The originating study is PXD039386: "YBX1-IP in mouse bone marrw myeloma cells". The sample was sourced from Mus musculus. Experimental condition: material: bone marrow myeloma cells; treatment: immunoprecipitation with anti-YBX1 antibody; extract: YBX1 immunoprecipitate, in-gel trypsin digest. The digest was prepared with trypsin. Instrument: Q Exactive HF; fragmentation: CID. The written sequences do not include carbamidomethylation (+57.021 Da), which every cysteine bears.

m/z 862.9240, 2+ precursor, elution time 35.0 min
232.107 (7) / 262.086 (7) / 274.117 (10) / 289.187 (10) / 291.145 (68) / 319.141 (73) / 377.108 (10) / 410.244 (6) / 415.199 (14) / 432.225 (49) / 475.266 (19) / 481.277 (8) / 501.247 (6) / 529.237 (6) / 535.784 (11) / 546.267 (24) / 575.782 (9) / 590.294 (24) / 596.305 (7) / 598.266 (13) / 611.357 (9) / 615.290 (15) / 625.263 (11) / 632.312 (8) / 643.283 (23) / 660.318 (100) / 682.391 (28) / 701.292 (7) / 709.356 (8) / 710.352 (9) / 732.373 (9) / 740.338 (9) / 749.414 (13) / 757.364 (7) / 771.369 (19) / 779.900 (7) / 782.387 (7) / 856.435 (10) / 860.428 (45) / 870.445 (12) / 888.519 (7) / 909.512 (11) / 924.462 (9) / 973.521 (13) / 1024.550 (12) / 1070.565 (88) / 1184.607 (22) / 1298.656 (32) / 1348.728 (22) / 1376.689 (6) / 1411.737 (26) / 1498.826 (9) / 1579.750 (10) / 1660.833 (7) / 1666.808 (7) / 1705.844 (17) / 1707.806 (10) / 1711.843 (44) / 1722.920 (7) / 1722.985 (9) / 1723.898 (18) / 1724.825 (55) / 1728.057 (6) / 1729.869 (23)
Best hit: NM[+15.9949]DPLNDNIATLLHQ
Est. probability: 55%
Runners-up: none of these (confidence 45%)
Measured neutral mass: 1723.833 Da
Annotated peaks:
232.107 (7) unknown / 262.086 (7) b2 / 274.117 (10) unknown / 289.187 (10) unknown / 291.145 (68) unknown / 319.141 (73) unknown / 377.108 (10) b3 / 410.244 (6) unknown / 415.199 (14) unknown / 432.225 (49) unknown / 475.266 (19) unknown / 481.277 (8) unknown / 501.247 (6) unknown / 529.237 (6) unknown / 535.784 (11) unknown / 546.267 (24) unknown / 575.782 (9) unknown / 590.294 (24) unknown / 596.305 (7) unknown / 598.266 (13) unknown / 611.357 (9) y5 / 615.290 (15) unknown / 625.263 (11) unknown / 632.312 (8) unknown / 643.283 (23) unknown / 660.318 (100) unknown / 682.391 (28) y6 / 701.292 (7) b6 / 709.356 (8) unknown / 710.352 (9) unknown / 732.373 (9) y13^2+ / 740.338 (9) unknown / 749.414 (13) unknown / 757.364 (7) unknown / 771.369 (19) unknown / 779.900 (7) unknown / 782.387 (7) unknown / 856.435 (10) unknown / 860.428 (45) unknown / 870.445 (12) unknown / 888.519 (7) unknown / 909.512 (11) y8 / 924.462 (9) unknown / 973.521 (13) unknown / 1024.550 (12) y9 / 1070.565 (88) unknown / 1184.607 (22) unknown / 1298.656 (32) unknown / 1348.728 (22) y12 / 1376.689 (6) unknown / 1411.737 (26) unknown / 1498.826 (9) unknown / 1579.750 (10) unknown / 1660.833 (7) unknown / 1666.808 (7) unknown / 1705.844 (17) unknown / 1707.806 (10) unknown / 1711.843 (44) unknown / 1722.920 (7) unknown / 1722.985 (9) unknown / 1723.898 (18) unknown / 1724.825 (55) precursor / 1728.057 (6) unknown / 1729.869 (23) unknown